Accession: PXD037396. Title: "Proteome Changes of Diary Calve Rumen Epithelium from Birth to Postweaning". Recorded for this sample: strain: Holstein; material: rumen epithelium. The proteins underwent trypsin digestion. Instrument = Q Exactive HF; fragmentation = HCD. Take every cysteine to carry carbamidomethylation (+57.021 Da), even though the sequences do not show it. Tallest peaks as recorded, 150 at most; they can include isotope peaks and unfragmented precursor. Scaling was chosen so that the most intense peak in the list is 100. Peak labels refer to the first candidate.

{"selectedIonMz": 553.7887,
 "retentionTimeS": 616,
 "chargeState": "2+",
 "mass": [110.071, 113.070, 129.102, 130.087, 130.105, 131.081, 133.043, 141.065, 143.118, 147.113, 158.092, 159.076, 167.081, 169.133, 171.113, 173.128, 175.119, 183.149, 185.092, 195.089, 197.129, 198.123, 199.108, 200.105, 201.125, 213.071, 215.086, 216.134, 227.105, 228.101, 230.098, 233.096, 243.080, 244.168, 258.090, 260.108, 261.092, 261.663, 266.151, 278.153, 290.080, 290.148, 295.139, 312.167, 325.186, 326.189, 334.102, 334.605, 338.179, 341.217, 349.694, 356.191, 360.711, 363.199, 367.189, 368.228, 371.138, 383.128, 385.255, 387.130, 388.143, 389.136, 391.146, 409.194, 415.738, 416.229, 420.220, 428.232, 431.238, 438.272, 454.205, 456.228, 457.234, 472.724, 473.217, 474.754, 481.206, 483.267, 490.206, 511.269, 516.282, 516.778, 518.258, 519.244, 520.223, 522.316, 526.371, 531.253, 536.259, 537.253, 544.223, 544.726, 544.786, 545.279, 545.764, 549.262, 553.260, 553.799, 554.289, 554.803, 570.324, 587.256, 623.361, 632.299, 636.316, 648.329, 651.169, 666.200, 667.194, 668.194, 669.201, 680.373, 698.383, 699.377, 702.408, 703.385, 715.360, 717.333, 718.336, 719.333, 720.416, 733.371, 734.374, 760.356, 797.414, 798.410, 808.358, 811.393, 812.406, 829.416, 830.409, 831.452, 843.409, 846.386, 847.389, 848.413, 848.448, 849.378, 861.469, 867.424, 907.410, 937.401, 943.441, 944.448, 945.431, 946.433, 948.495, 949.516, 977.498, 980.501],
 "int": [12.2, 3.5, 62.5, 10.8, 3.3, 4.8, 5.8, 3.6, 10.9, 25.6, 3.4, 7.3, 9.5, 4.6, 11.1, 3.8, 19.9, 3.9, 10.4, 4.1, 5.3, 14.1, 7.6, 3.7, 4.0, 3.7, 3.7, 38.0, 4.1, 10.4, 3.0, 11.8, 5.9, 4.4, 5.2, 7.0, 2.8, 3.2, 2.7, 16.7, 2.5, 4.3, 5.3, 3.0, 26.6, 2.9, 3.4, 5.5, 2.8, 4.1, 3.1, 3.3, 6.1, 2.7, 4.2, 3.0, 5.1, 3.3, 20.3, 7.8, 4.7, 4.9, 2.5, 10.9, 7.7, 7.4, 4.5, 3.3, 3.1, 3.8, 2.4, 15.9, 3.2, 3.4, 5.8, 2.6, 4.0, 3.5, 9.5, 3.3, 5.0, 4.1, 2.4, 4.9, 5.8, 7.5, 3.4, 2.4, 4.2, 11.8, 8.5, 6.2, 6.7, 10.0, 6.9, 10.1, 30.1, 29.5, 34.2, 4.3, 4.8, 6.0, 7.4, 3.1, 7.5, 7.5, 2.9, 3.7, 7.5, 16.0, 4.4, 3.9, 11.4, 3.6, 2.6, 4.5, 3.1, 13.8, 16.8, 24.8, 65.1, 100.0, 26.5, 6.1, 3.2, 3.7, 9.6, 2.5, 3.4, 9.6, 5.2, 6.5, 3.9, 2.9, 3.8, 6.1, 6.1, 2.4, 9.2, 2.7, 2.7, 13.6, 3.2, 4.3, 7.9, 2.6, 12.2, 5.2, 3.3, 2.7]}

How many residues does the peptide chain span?
The peptide has 10 residues.

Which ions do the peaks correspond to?
129.102 = y1-H2O+ | 130.087 = y1-NH3+ | 130.105 = y1-H2O+ isotope | 131.081 = a2+ | 141.065 = b2-H2O+ | 147.113 = y1+ | 159.076 = b2+ | 228.101 = b3-H2O+ | 278.153 = y2+ | 325.186 = PVQ internal | 326.189 = PVQ internal isotope | 349.694 = b7++ | 356.191 = b4-H2O+ | 367.189 = y6++ | 391.146 = QMM internal | 409.194 = y3+ | 431.238 = y7++ | 456.228 = PVQM internal | 457.234 = PVQM internal isotope | 474.754 = y8++ | 519.244 = y4-H2O+ | 520.223 = y4-NH3+ | 537.253 = y4+ | 544.786 = prec-H2O++ | 545.279 = prec-NH3++ | 570.324 = b6+ | 636.316 = y5+ | 680.373 = b7-H2O+ | 698.383 = b7+ | 733.371 = y6+ | 734.374 = y6+ isotope | 829.416 = b8+ | 861.469 = y7+ | 943.441 = b9-NH3+ | 948.495 = y8+

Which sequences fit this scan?
GTSKPVQMMK
Certainty: near certain

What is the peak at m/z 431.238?
You are looking at y7++ at m/z 431.238, which corresponds to the last 7 residues (KPVQMMK), charge 2+.

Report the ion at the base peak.
The peak at m/z 733.371 comes from y6+, that is, the last 6 residues (PVQMMK), charge 1+.